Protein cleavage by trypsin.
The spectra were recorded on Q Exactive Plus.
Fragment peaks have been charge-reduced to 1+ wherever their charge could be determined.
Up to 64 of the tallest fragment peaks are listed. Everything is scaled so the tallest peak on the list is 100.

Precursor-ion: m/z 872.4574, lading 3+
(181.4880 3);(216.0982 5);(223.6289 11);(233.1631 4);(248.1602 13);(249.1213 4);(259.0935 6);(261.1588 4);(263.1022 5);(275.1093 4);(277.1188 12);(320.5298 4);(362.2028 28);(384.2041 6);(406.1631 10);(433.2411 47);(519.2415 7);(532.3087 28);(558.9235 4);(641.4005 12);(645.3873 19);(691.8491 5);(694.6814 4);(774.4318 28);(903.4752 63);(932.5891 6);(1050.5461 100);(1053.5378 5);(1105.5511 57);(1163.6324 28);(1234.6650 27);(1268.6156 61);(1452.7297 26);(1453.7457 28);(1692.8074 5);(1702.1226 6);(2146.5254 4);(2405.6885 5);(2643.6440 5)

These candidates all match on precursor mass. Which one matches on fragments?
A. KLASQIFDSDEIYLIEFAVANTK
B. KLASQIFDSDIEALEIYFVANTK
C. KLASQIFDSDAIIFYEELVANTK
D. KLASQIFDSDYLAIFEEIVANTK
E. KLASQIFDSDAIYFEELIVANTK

Option D. Matched b and y ions stand at 6 for A, 6 for B, 9 for C, 14 for D and 9 for E.

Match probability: 99%
Fragment annotation:
m/z 216.0982: internal-SQ
m/z 233.1631: internal-IF-CO
m/z 248.1602: y2
m/z 249.1213: internal-FE-CO
m/z 259.0935: internal-EE
m/z 261.1588: internal-IF
m/z 263.1022: internal-FD
m/z 277.1188: internal-FE
m/z 362.2028: y3
m/z 406.1631: internal-FEE
m/z 433.2411: y4
m/z 519.2415: internal-IFEE
m/z 532.3087: y5
m/z 641.4005: b6
m/z 645.3873: y6
m/z 774.4318: y7
m/z 903.4752: y8
m/z 1050.5461: y9
m/z 1105.5511: b10
m/z 1163.6324: y10
m/z 1234.6650: y11
m/z 1268.6156: b11
m/z 1452.7297: b13